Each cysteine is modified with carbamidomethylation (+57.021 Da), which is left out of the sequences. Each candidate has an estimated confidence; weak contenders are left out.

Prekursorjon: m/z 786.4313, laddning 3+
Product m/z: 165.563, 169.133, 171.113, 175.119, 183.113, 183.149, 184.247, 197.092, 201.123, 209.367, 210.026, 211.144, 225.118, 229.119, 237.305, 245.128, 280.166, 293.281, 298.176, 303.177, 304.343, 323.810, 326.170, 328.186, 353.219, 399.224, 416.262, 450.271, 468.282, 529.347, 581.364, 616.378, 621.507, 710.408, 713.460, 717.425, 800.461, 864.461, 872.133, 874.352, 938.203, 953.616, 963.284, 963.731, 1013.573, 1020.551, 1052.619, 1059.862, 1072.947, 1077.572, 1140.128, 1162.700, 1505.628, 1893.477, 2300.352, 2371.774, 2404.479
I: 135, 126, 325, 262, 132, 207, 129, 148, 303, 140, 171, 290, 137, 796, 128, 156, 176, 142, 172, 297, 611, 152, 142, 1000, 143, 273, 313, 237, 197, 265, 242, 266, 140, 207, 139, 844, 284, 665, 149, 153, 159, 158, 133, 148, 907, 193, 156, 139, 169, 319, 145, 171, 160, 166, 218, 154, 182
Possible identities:
- LDVAPLSLGIETAGGVM(ox)TSLIQR | almost certain, 99%
PTMs: oxidation on M17
Molecular formula: C102H177N27O34S
Calculated mass: 2356.2672 Da
Mass error: +2.1 ppm
Intensity explained: 59%
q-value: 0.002
Measured neutral mass: 2356.272 Da
Specificity: one end was not made by the enzyme
Order taken from the database: L1-D2, P5-A13, G15-V16
Assigned peaks:
171.11  internal VA
175.12  y1
183.15  internal PL-28
201.12  a2
211.14  internal PL
229.12  b2
280.17  internal PLS-18
298.18  internal PLS
303.18  y2
328.19  b3
399.22  b4
416.26  y3
468.28  internal PLSLG
529.35  y4
581.36  internal PLSLGI
616.38  y5
717.43  y6
800.46  y7-64
864.46  y7
1013.57  y10-64
1020.55  y9
1077.57  y10

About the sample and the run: Digestion enzyme: trypsin. The spectra were recorded on Q Exactive.